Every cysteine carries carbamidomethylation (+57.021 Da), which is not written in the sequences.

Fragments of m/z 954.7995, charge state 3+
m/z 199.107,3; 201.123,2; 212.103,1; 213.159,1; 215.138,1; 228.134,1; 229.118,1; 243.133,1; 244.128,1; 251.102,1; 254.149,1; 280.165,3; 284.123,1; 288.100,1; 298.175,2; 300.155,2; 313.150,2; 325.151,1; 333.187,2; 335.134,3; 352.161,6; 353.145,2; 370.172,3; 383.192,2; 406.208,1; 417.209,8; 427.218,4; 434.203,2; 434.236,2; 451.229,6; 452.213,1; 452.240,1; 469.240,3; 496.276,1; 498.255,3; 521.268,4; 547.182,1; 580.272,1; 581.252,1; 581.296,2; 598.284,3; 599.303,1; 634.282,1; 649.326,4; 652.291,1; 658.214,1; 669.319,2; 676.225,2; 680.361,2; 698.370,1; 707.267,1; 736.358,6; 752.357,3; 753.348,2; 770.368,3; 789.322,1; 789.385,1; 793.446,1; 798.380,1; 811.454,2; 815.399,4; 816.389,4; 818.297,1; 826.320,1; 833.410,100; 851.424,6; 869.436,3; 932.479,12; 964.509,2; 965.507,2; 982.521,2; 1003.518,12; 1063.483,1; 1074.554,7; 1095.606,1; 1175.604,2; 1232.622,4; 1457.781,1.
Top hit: GNPTVEATVLLEDGSM[Oxidation]GTAAVPSGASTGTR 0.99
Modified residues: oxidation on M16
Theoretical neutral mass: 2861.3713 Da
Precursor error: +1.9 ppm
Matched intensity: 86%
Cleavages seen: 19 of 29
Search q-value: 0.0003
Source protein: Enolase (eno, B5Y9E0)
Protein positions: 22-51
Residues whose order the peaks leave open: G1-T4, E12-M16, G24-A25, G28-R30
Explained peaks:
  833.410 y9+
  932.479 y10+
  1003.518 y11+
  417.209 y9++
  1074.554 y12+
  352.161 b4-H2O+
  451.229 b5-H2O+
  851.424 b9-H2O+
  736.358 y8+
  649.326 y7+
  427.218 int(PTVE)
  1232.622 y14+
  521.268 y5+
  816.389 y9-NH3+
  815.399 y9-H2O+
  280.165 int(PTV-H2O)
  199.107 int(PT)
  370.172 b4+
  869.436 b9+
  498.255 int(PTVEA)
  598.284 b6+
  752.357 b8-H2O+
  469.240 b5+
  770.368 b8+
  1175.604 y13+
  965.507 b10-H2O+ iso1
  201.123 int(TV)
  982.521 b10+
  434.236 y4+
  313.150 int(NPT)
  753.348 b8-NH3+
  964.509 b10-H2O+
  353.145 b4-NH3+
  333.187 y3+
  300.155 int(VEA)
  669.319 b7+
  298.175 int(PTV)
  215.138 int(LE-CO)
  213.159 int(VL)
  599.303 int(PTVEAT)
  652.291 b7-NH3+
  452.213 b5-NH3+
  581.252 b6-NH3+
  229.118 int(VE)
  1095.606 b11+
  243.133 int(LE)
  580.272 b6-H2O+
  244.128 int(TAA)
  212.103 int(NP)

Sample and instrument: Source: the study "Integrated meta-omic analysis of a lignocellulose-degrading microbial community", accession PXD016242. Conditions of this sample: organism: SEM1b microbial consortium (Ruminiclostridium thermocellum, Coprothermobacter proteolyticus, Methanothermobacter thermautotrophicus and others); material: cells from culture; medium: spruce cellulose medium; time: 18 h. Enzyme: trypsin. Instrument and fragmentation method: Q Exactive, HCD.